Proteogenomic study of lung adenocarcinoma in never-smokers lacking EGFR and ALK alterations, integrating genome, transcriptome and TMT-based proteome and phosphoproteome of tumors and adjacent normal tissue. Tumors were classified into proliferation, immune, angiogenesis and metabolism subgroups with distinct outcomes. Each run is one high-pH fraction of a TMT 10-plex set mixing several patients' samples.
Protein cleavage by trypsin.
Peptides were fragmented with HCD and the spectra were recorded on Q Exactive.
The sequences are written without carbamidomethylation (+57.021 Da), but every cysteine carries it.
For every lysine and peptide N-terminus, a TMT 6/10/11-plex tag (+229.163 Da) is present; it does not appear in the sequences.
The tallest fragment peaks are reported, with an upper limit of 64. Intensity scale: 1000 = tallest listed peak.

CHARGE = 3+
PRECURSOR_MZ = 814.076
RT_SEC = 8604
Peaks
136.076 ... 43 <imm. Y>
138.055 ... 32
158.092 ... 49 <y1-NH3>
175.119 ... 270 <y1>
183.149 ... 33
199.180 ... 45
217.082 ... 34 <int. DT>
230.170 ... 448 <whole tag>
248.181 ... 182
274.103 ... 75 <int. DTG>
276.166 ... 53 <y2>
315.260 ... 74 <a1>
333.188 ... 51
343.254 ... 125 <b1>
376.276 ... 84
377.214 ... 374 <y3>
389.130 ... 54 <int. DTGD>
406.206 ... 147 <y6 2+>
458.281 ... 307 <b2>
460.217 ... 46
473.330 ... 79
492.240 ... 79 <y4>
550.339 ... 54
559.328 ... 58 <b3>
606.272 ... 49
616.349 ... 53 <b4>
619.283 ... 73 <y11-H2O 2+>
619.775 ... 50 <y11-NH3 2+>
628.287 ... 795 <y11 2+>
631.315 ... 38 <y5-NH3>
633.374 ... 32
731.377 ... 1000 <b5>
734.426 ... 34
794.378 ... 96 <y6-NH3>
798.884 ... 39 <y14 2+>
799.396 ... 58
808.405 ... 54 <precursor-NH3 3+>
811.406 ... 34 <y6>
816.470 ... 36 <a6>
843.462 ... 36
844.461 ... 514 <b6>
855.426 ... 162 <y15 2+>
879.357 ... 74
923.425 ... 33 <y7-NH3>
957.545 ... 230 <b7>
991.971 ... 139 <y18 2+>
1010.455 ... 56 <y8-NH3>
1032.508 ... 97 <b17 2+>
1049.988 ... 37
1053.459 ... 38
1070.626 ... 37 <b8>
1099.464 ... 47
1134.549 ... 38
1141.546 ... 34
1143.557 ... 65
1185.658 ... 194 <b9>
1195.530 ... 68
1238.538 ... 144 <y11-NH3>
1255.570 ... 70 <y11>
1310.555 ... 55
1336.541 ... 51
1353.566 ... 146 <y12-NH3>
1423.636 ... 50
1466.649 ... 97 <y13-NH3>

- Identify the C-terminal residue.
  The residue is arginine (R).

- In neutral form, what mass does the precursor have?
  Applying (m/z − 1.00728) × 3 yields 2439.206 Da.

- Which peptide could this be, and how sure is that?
  1) LDTGDIIIDGGNSEYRDTTR, high, 99%